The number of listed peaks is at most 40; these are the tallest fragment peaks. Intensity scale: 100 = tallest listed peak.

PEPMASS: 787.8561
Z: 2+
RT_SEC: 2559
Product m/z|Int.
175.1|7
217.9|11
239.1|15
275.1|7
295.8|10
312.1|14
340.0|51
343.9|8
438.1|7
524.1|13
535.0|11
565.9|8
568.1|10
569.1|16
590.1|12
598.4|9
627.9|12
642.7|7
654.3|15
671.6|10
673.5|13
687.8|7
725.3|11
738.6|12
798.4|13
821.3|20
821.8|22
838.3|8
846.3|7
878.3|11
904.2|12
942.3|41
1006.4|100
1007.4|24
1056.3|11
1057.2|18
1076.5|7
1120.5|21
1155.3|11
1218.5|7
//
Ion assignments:
175.1,y1
438.1,b4-NH3
569.1,b5
654.3,y5
673.5,y12++
725.3,y6
821.3,y7-NH3
838.3,y7
1006.4,y9
1007.4,y9 M+1
1120.5,y10
Candidate: NDPQNPALAGM(ox)M(ox)QR
Match confidence: 99%
Formula: C62H103N21O23S2
Monoisotopic mass: 1573.6977 Da
Error: -0.0 ppm
Bond coverage: 7 of 13
From protein: Phosphoserine aminotransferase (serC, Q0KDI3)
Protein positions: 15-28
Organism: Cupriavidus necator

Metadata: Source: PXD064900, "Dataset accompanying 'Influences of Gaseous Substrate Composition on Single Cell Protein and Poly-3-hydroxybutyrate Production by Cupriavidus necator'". The sample was taken from Cupriavidus necator H16. Experimental condition: strain: H16 (ATCC 17699); material: cell pellet; medium: defined minimal medium DSM 55 modified. Digestion enzyme: trypsin. The peptides were measured on Orbitrap Fusion Lumos. The fragment scans are low resolution (about ±0.5 m/z).